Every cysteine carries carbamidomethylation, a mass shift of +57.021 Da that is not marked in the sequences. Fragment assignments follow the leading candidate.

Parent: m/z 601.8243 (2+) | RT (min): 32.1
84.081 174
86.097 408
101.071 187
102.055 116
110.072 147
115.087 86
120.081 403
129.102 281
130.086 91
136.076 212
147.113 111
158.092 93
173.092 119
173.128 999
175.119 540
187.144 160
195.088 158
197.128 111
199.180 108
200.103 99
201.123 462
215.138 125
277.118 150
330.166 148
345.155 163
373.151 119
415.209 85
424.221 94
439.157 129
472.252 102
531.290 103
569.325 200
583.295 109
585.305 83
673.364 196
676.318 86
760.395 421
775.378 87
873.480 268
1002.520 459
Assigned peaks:
ion	m/z
imm(L/I)	86.097
imm(Q)	101.071
imm(E)	102.055
y1-NH3+	158.092
a2+	173.128
y1+	175.119
internal AQ	200.103
b2+	201.123
b3+	330.166
y4+	531.290
y5-NH3+	585.305
y6+	673.364
y7+	760.395
y8+	873.480
y9+	1002.520
Suggested sequence: TVELSAAQVER
ID confidence: 99%
Mods: none
Formula: C50H87N15O19
Calculated mass: 1201.6303 Da
Intensity explained: 56%
Stretches of unproven order: T1-V2, Q8-E10

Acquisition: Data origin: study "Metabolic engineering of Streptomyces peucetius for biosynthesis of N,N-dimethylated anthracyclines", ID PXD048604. Derived from Streptomyces peucetius subsp. caesius. Digestion protease: trypsin. Instrument: Q Exactive HF (fragmentation by HCD).